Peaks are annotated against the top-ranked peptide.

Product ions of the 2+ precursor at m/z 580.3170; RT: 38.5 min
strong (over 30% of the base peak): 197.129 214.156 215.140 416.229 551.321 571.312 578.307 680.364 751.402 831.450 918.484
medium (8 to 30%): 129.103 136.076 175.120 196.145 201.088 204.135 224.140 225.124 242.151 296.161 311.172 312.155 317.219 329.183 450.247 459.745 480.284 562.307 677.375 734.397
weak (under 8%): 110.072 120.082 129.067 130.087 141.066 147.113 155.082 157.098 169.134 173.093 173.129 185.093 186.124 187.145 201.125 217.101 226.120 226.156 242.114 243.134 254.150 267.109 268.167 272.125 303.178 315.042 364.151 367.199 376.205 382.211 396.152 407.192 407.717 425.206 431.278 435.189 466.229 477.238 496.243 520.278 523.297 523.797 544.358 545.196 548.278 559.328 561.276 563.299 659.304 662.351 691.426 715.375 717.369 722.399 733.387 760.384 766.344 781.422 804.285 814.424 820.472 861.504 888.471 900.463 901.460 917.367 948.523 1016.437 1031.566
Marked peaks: y1+ +R 175.120, y2+ +Q 303.178, y3+ +F 450.247, y4+ +Q 578.307, y5+ +V 677.375, y6+ +G 734.397, y7+ +P 831.450, y7++ 416.229, y8+ +S 918.484, y8++ 459.745, y9+ +L 1031.566, b2+ +QL 242.151, b3+ +S 329.183, y4-NH3+ 561.276, y6-NH3+ 717.369, y7-NH3+ 814.424, y7-NH3++ 407.717, y8-NH3+ 901.460, b2-H2O+ 224.140, b2-NH3+ 225.124, b3-H2O+ 311.172, b3-NH3+ 312.155, b5-NH3+ 466.229, a2+ 214.156, parent-H2O++ 571.312, int. GV-CO 129.103, int. PG 155.082, int. GV 157.098, int. LS-CO 173.129, int. SP 185.093, int. LS 201.125, int. SPG 242.114, int. PGV 254.150, int. PGVQ 382.211, Imm-F 120.082
Peptide candidates:
1. QLSPGVQFQR (prob. 0.99)
Mods: none
Molecular formula: C51H82N16O15
Explained intensity: 52%
Cleavages seen: 9 of 9
Protein match: Cyclin-dependent kinase 18 (CDK18, Q07002)
Protein positions: 72-81
Taxon: Homo sapiens
Observed mass: 1158.619 Da

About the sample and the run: The sample comes from Homo sapiens. Frag. method: HCD.